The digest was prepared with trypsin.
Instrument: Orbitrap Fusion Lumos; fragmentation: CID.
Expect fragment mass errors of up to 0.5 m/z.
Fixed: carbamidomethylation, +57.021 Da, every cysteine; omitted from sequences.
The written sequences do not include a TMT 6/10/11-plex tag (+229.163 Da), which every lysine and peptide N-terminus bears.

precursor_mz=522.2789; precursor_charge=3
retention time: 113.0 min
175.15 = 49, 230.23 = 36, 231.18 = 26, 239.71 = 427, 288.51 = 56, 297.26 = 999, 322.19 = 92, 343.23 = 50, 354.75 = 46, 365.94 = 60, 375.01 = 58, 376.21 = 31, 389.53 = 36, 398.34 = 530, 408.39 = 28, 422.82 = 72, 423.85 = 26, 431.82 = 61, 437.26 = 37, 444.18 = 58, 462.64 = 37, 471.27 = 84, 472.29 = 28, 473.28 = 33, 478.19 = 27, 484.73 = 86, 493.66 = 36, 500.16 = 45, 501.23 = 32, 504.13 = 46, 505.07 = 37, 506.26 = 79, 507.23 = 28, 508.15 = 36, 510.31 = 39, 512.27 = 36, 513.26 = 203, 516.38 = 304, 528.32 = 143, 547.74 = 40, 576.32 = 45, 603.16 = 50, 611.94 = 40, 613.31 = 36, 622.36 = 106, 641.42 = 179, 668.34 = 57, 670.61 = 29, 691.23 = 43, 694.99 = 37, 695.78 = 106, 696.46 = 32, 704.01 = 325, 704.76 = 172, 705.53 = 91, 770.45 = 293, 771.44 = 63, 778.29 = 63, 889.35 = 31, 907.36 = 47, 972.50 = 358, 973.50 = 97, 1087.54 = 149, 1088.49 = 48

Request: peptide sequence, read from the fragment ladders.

A neutral mass of 1563.815 Da follows from the precursor at m/z 522.2789 with charge 3+.

y series, reading in from the C-terminus, initial value water plus a proton (19.018):
y1 175.15: +156.13 = R
y2 322.19: +147.04 = F
y3 478.19: +156.00 = R
From the end of the y ladder to the whole peptide (MH+): 1086.63 = a gap that this step does not resolve

In the b series, reading runs from the N-terminus and begins at a proton (1.007):
b1 343.23: +342.22 = L/I with the terminal +229.16
b2 471.27: +128.04 = Q
b3 528.32: +57.05 = G
b4 641.42: +113.10 = L/I
b5 770.45: +129.03 = E
b7 972.50: +202.05 = a gap that could be A + M, or D + S, or T + T
b8 1087.54: +115.04 = D
End of the b ladder to MH+ - H2O: 459.27 = a gap that this step does not resolve

These steps get as far as LQGLE<gap 202.05>DRFR, leaving the gaps open. Leu and Ile weigh the same, so both are written L.

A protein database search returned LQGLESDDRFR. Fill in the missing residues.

202.05 = SD (calculated 202.059)
The whole peptide comes to 1563.821 Da, against 1563.815 measured.

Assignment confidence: 0.99
Peak identities: 175.15 [y(1)]; 322.19 [y(2)]; 478.19 [y(3)]; 239.71 [y(3)++]; 297.26 [y(4)++]; 354.75 [y(5)++]; 398.34 [y(6)++]; 462.64 [y(7)++]; 547.74 [y(9)++]; 611.94 [y(10)++]; 343.23 [b(1)]; 471.27 [b(2)]; 528.32 [b(3)]; 641.42 [b(4)]; 770.45 [b(5)]; 972.50 [b(7)]; 1087.54 [b(8)]; 622.36 [b(9)++]; 695.78 [b(10)++]; 576.32 [y(4)-NH3]; 778.29 [y(6)-NH3]; 907.36 [y(7)-NH3]; 516.38 [precursor-H2O+++]; 472.29 [b(2) 13C]; 771.44 [b(5) 13C]; 973.50 [b(7) 13C]; 1088.49 [b(8) 13C]